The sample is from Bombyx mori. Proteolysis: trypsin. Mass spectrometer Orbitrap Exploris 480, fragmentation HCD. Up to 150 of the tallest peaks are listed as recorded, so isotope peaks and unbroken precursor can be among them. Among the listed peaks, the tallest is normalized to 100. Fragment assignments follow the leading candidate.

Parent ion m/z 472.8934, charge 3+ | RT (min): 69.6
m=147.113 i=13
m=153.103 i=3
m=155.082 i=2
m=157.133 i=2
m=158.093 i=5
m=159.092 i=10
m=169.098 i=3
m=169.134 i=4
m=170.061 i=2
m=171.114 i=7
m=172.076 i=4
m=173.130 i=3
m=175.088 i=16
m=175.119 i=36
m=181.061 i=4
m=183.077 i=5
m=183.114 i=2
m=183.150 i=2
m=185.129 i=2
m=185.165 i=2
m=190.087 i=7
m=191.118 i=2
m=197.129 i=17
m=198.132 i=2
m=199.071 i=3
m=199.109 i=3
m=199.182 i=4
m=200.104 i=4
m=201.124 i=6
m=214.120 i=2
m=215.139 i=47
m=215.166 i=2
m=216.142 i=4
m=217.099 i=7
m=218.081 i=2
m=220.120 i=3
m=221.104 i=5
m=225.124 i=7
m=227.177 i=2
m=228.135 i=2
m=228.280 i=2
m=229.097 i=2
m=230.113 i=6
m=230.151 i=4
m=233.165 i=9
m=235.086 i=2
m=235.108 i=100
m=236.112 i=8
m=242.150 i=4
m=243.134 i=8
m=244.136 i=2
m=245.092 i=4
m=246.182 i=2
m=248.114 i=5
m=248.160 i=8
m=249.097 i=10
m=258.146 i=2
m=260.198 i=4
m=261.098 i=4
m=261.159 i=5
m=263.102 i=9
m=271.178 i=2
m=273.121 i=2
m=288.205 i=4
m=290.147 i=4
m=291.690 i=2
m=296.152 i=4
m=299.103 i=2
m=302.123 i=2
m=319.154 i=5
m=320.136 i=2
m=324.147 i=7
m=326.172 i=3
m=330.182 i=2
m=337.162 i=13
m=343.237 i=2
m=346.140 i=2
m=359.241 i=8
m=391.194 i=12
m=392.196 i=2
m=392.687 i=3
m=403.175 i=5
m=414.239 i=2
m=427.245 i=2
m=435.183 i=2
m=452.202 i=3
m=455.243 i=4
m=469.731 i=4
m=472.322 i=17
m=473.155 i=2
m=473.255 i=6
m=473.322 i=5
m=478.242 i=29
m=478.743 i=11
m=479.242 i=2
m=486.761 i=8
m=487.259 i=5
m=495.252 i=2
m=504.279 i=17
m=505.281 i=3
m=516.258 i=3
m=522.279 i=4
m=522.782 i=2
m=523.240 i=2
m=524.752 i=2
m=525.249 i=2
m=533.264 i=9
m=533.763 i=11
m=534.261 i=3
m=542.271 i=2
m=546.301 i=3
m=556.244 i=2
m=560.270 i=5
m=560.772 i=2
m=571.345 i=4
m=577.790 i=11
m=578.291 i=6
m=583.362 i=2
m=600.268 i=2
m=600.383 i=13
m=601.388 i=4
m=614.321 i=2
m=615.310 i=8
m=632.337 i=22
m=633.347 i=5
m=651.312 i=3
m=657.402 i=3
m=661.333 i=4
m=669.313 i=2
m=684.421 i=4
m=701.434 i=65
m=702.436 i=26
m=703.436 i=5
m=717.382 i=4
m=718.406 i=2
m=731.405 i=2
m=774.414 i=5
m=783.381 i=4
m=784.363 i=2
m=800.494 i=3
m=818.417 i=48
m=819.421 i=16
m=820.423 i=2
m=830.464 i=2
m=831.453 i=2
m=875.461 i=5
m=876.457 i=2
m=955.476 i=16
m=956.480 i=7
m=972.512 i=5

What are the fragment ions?
y(1)-NH3 158.093
imm W 159.092
y(1) 175.119
int LT-H2O 197.129
int LT-H2O isotope 198.132
int AQ 200.104
int LT 215.139
int LT isotope 216.142
a(2) 235.108
a(2) isotope 236.112
int QL 242.150
b(2)-H2O 245.092
b(2) 263.102
y(2)-NH3 273.121
y(2) 290.147
int HW-CO 296.152
int HW 324.147
int AQH 337.162
y(3) 391.194
y(3) isotope 392.196
int QHW 452.202
y(7)-NH3 2+ 469.731
y(7) 2+ 478.242
y(7) 2+ isotope 478.743
y(7) 2+ 2nd isotope 479.242
y(4) 504.279
y(4) isotope 505.281
int AQHW 523.240
y(8)-H2O 2+ 533.264
y(8)-NH3 2+ 533.763
y(8)-NH3 2+ isotope 534.261
y(8) 2+ 542.271
y(9) 2+ 577.790
y(9) 2+ isotope 578.291
y(5)-H2O 614.321
y(5)-NH3 615.310
y(5) 632.337
y(6) 818.417
y(6) isotope 819.421
y(6) 2nd isotope 820.423
y(7) 955.476
y(7) isotope 956.480

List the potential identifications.
1) DFAQHWQLTDR (very strong)

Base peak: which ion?
The peak at m/z 235.108 belongs to a(2), i.e. the first 2 residues (DF), charge 1+, minus CO.

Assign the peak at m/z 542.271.
The ion y(8) 2+ gives the peak at m/z 542.271; it corresponds to the last 8 residues (QHWQLTDR), charge 2+.

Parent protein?
Protein mesh (H9JIQ1), residues 1006 to 1016; number of other genes with the same peptide: 2.

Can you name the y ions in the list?
y1, y2, y3, y4, y5, y6, y7, y8 and y9.